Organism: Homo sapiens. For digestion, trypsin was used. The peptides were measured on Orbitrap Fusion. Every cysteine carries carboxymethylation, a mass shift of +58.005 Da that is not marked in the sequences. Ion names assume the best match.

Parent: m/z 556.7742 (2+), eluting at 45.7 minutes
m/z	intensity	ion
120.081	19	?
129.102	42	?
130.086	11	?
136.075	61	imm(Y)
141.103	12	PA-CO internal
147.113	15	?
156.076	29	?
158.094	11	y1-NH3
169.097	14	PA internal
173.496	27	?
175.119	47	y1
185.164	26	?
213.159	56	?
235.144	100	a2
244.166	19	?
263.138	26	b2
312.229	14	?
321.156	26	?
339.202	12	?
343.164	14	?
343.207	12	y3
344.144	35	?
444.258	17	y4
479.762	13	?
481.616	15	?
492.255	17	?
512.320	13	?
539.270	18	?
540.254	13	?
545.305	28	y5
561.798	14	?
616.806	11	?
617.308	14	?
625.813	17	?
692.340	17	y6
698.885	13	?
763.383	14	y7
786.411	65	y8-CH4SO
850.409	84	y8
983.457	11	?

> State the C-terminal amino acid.
That is arginine (R).

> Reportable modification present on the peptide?
Yes, the peptide has oxidation on M5.

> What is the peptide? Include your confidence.
YVSAM[Oxidation]TTPAR (very strong, 99%)

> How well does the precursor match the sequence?
theoretical_mz=556.7739; error=+0.6 ppm.

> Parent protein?
Pro-neuregulin-1, membrane-bound isoform (NRG1, Q02297), residues 424 to 433.

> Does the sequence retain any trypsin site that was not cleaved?
Count: 0.